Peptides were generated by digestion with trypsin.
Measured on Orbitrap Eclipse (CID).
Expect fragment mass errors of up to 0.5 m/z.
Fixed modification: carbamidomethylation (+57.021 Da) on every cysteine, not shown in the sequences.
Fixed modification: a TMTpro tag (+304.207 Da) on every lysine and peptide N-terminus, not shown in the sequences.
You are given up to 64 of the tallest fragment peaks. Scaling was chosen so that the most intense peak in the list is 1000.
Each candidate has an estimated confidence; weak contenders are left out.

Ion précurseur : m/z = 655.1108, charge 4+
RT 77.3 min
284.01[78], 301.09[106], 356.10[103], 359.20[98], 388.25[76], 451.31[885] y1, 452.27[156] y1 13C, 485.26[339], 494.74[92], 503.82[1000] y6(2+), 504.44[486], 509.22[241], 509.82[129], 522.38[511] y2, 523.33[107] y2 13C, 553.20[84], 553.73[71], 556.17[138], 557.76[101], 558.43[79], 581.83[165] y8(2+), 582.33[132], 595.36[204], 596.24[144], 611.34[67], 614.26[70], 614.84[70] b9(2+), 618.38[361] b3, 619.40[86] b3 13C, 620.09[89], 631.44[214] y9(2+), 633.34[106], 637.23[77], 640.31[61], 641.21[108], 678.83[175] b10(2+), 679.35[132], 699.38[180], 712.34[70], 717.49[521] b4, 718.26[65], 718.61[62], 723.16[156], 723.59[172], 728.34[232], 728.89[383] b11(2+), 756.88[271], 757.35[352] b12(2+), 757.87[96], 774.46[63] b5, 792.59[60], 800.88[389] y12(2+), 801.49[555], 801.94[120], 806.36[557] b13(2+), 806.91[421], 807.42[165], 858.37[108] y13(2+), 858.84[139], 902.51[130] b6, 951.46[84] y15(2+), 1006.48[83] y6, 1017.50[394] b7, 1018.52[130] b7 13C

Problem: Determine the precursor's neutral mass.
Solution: 2616.414 Da [(m/z − 1.00728) × 4].

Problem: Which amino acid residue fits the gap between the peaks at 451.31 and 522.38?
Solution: Delta = 71.07; match: alanine (A) (residue mass 71.04).

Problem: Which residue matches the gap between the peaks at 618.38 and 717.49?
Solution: Measured gap 99.11 versus residue mass 99.07: a match to valine (V).

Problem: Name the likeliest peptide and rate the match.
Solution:
#1 IEAVGQDPIEVGVPEEEAK (99%)

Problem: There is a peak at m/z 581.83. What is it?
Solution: m/z 581.83: y8(2+), the last 8 residues (GVPEEEAK), charge 2+.